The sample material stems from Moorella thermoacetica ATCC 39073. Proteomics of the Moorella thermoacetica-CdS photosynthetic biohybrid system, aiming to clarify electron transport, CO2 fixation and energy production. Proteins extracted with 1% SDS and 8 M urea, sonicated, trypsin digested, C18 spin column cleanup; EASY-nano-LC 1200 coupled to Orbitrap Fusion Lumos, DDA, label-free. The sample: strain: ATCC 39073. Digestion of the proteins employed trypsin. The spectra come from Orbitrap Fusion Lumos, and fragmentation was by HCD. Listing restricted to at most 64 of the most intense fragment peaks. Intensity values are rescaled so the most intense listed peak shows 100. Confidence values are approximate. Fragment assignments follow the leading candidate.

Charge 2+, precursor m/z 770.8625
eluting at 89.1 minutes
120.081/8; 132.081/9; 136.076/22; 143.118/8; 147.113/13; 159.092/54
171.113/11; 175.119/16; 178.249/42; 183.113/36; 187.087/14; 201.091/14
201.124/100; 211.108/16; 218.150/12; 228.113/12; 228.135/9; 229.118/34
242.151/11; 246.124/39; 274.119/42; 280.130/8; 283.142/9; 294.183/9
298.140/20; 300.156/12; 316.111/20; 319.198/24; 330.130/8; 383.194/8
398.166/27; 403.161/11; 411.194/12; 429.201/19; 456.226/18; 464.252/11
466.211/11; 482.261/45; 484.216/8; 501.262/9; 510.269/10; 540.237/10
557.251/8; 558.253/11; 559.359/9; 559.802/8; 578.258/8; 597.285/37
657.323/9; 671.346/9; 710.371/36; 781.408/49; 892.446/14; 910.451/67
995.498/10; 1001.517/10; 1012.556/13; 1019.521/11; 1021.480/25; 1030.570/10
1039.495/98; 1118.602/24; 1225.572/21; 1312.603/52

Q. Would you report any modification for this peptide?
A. No modification to report.

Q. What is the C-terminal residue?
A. Residue: lysine (K).

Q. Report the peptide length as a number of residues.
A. The peptide is 13 residues long.

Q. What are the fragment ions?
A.
- 147.11: y1+
- 218.15: y2+
- 319.20: y3+
- 482.26: y4+
- 597.29: y5+
- 710.37: y6+
- 781.41: y7+
- 910.45: y8+
- 1039.50: y9+
- 1225.57: y10+
- 1312.60: y11+
- 229.12: b2+
- 464.25: y4-H2O+
- 892.45: y8-H2O+
- 1021.48: y9-H2O+
- 211.11: b2-H2O+
- 298.14: b3-H2O+
- 484.22: b4-H2O+
- 201.12: a2+
- 246.12: SW-CO internal
- 274.12: SW internal
- 300.16: ALD internal
- 330.13: EEA internal
- 403.16: SWE internal
- 429.20: EALD internal
- 136.08: imm Y
- 159.09: imm W

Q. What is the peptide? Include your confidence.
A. EVSWEEALDYTAK (confidence 99%)

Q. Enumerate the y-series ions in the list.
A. y1, y2, y3, y4, y5, y6, y7, y8, y9, y10 and y11.

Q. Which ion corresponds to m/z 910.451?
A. The peak at m/z 910.451 is assigned to y8+, which represents the last 8 residues (EALDYTAK), charge 1+.

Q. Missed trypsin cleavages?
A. Missed sites: 0.